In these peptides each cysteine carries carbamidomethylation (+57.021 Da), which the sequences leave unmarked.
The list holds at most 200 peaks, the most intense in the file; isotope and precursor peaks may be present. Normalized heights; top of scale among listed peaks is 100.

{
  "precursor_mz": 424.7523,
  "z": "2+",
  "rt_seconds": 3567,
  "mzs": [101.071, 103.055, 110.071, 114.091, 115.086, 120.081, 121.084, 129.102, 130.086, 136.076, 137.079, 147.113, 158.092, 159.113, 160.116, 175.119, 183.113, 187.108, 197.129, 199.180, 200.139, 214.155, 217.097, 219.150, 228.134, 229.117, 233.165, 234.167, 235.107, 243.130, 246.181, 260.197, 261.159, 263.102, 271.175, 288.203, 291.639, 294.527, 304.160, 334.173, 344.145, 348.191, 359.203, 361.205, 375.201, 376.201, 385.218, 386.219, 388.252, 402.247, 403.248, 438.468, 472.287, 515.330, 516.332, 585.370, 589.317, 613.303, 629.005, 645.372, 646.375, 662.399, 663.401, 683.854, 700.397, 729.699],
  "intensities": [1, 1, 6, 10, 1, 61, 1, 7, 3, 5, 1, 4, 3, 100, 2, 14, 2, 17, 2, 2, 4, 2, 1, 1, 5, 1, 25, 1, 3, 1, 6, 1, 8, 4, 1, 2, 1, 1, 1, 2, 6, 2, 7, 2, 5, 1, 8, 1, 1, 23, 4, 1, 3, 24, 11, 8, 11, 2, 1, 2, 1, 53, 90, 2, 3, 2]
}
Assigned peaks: y1 (175.119), y2 (288.203), y3 (402.247), y4 (515.330), y5 (662.399), b2 (187.108), b3 (334.173), y1-NH3 (158.092), y2-NH3 (271.175), y3-NH3 (385.218), y5-NH3 (645.372), a2 (159.113), internal LN-CO (200.139), internal LN (228.134), internal FL-CO (233.165), internal FL (261.159), internal FLN (375.201), immonium F (120.081), immonium F isotope (121.084), a2 isotope (160.116), internal FL-CO isotope (234.167), internal FLN isotope (376.201), y3-NH3 isotope (386.219), y3 isotope (403.248), y4 isotope (516.332), y5-NH3 isotope (646.375)
Assignment: SVFLNIR - 0.99
Elemental formula: C39H65N11O10
Mass error: -1.8 ppm
Matched intensity: 65%
Cleavages seen: 5 of 6
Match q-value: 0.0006
Taxon: Drosophila melanogaster
Measured neutral mass: 847.490 Da
Order not shown by the fragments: S1-V2

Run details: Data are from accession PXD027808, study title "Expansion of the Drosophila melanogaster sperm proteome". In terms of species, the sample is from Drosophila melanogaster. Experimental condition: strain: w1118; material: sperm from seminal vesicles; time: 7 days old; medium: cornmeal medium. Enzymatic digestion was performed using trypsin. For these measurements the instrument was Q Exactive.